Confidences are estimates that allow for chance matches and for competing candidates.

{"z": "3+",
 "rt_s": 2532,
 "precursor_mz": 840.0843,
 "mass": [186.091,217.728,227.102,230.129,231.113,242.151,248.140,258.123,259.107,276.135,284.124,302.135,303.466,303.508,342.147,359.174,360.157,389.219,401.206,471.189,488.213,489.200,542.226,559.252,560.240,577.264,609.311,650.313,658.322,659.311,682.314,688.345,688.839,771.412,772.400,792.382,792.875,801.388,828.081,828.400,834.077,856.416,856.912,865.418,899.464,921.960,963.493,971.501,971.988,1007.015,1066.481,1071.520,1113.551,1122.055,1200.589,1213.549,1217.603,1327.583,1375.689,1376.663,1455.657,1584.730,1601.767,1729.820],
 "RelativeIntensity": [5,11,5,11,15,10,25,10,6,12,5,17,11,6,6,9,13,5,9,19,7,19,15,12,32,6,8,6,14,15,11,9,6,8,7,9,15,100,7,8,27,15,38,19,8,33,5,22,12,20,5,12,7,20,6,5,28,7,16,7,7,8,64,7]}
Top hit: QFTEAVLQPEGTPGREQNFNQK (99%)
Modified residues: none
Calculated mass: 2517.2248 Da
Precursor error: +2.5 ppm
Matched intensity: 80%
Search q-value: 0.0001
Observed mass: 2517.231 Da
Order not shown by the fragments: Q1-F2, P9-E10, P13-F19, N20-K22
What each peak is:
y3: 389.219
y10: 1217.603
y10²⁺: 609.311
y12: 1375.689
y12²⁺: 688.345
y14: 1601.767
y14²⁺: 801.388
y15: 1729.820
y15²⁺: 865.418
y16²⁺: 921.960
y17²⁺: 971.501
y18²⁺: 1007.015
y19²⁺: 1071.520
y20²⁺: 1122.055
b2: 276.135
b5: 577.264
b11: 1200.589
y14-NH3: 1584.730
y14-H2O²⁺: 792.382
y14-NH3²⁺: 792.875
y15-H2O²⁺: 856.416
y15-NH3²⁺: 856.912
b2-H2O: 258.123
b2-NH3: 259.107
b3-H2O: 359.174
b3-NH3: 360.157
b4-H2O: 488.213
b4-NH3: 489.200
b5-H2O: 559.252
b5-NH3: 560.240
b6-H2O: 658.322
b6-NH3: 659.311
b7-H2O: 771.412
b7-NH3: 772.400
b8-H2O: 899.464
b20-H2O²⁺: 1113.551
a2: 248.140
precursor-H2O³⁺: 834.077
int PE: 227.102
int LQ: 242.151
int PEG: 284.124
int TEA: 302.135
int TEAV: 401.206

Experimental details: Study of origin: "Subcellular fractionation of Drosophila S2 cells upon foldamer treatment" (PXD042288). Biological source: Drosophila melanogaster. The study examines how synthetic foldamers that mimic double-stranded DNA affect the chromatin-bound proteome, with a focus on interference with the origin recognition complex. Drosophila cells were grown with 10 µM foldamer or without foldamer for 48 h, then separated into subcellular fractions for proteomic comparison. Sample conditions: material: cultured cells; medium: Schneider's Drosophila medium; time: 48 h. Proteins were digested with trypsin. Instrument: Q Exactive HF (fragmentation by HCD).